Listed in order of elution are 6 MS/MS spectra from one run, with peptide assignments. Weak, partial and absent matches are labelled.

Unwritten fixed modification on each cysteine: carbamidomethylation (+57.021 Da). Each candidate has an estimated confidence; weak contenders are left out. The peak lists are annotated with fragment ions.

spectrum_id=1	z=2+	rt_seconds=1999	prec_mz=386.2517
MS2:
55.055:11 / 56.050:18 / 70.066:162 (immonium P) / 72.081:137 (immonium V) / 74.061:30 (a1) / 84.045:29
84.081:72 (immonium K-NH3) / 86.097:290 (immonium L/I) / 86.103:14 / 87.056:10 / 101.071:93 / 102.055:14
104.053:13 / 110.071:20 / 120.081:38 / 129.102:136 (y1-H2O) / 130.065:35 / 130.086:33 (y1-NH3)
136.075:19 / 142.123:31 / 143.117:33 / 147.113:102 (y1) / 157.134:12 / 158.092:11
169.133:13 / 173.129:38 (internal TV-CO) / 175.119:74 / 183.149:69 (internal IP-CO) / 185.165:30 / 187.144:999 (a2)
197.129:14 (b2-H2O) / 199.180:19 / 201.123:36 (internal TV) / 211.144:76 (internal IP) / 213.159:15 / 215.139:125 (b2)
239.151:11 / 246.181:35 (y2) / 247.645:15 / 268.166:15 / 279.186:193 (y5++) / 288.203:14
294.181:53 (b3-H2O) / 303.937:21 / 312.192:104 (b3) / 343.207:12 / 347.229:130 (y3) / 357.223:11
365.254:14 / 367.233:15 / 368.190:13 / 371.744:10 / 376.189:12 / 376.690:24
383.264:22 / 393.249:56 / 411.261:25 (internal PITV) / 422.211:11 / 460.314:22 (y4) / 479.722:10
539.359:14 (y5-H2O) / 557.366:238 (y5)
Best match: TIPITVK
Reliability: 80%
Other possibilities: none of these (20%)

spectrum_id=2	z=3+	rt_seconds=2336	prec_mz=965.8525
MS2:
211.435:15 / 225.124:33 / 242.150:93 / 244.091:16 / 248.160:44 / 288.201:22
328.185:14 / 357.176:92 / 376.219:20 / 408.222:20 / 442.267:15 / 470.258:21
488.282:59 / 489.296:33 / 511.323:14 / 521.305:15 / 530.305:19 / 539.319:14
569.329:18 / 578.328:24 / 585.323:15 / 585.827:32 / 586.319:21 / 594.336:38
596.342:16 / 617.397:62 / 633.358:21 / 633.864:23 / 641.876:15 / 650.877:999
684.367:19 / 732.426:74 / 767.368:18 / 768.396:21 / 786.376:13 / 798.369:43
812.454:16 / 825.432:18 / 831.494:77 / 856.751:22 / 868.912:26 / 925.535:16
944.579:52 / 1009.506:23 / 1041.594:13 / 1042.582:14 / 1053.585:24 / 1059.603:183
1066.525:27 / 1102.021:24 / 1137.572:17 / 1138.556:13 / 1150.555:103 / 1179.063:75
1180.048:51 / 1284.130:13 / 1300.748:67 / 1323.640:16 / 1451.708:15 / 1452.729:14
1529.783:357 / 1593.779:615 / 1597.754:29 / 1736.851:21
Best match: unidentified

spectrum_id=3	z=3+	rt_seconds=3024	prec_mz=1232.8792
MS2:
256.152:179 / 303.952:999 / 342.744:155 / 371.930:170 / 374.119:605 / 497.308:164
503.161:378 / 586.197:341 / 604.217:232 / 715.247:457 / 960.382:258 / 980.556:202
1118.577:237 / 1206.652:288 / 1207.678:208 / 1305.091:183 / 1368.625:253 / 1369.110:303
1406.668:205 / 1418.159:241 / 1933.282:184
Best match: no peptide assigned

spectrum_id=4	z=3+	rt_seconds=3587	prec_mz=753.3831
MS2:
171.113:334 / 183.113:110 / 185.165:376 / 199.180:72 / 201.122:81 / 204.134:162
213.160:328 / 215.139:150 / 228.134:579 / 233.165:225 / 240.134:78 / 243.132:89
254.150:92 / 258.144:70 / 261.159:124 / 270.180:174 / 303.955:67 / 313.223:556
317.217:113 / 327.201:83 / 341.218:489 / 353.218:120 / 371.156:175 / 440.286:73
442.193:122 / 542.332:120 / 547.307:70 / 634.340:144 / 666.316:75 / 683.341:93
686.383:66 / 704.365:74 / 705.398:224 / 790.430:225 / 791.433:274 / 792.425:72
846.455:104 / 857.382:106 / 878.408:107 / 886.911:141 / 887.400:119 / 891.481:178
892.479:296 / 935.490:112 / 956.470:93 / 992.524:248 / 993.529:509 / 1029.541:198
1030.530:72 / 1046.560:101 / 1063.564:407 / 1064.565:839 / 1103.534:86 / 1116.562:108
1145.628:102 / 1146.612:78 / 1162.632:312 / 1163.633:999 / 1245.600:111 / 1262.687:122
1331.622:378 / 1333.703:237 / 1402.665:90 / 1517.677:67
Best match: no confident match
Part of the spectrum fits: AVGIVATTGVSTEIGK [z=2] - b2 (171.113), y2 (204.134), b3 (228.134), y3 (317.217), b4 (341.218), b5 (440.286), y5 (547.307), y6 (634.340), y8 (790.430), y9 (891.481), y10 (992.524), y11 (1063.564), y12 (1162.632)

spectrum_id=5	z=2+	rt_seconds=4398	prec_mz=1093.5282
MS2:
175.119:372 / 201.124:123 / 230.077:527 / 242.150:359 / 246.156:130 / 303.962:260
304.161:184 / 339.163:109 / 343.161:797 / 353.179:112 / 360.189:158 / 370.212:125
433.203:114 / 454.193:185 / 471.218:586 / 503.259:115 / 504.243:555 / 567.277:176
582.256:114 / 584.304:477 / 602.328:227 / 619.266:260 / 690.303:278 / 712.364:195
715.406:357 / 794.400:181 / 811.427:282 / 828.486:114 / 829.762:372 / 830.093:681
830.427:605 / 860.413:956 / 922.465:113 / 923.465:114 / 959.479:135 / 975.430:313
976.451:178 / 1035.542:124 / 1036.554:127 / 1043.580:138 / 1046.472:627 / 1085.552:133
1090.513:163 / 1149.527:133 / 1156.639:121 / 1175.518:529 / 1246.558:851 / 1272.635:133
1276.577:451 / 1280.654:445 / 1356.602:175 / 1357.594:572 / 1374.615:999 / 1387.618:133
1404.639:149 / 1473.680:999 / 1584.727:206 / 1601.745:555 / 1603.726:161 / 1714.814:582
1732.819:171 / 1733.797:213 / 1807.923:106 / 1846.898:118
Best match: none found
Part of the spectrum fits: NDLQLQVQAEADGLADAEER [z=2] - y1 (175.119), b2 (230.077), y2 (304.161), b3 (343.161), y3 (433.203), b4 (471.218), y4 (504.243), b5 (584.304), y5 (619.266), y6 (690.303), b6 (712.364), b7 (811.427), y8 (860.413), y10 (1046.472), y11 (1175.518), y12 (1246.558), y13 (1374.615), y14 (1473.680), y15 (1601.745), y16 (1714.814)

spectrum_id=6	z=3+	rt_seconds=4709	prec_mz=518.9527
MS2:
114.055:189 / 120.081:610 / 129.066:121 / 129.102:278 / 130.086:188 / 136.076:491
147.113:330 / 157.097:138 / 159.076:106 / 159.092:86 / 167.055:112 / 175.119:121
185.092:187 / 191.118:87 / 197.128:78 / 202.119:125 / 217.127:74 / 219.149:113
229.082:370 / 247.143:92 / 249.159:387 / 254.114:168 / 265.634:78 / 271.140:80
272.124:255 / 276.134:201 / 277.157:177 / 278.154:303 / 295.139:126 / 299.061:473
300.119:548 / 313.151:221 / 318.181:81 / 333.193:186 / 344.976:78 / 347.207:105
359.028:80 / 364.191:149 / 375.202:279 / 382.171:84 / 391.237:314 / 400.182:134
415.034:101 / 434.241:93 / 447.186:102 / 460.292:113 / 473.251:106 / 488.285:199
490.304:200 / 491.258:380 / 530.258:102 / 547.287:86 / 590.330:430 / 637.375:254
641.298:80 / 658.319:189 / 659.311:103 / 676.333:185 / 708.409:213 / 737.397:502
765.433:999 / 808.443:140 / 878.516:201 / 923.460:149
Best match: unassigned

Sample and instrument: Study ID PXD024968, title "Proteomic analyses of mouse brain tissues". The sample was sourced from Mus musculus. enzyme=trypsin. MS/MS on Q Exactive HF, fragmentation by HCD.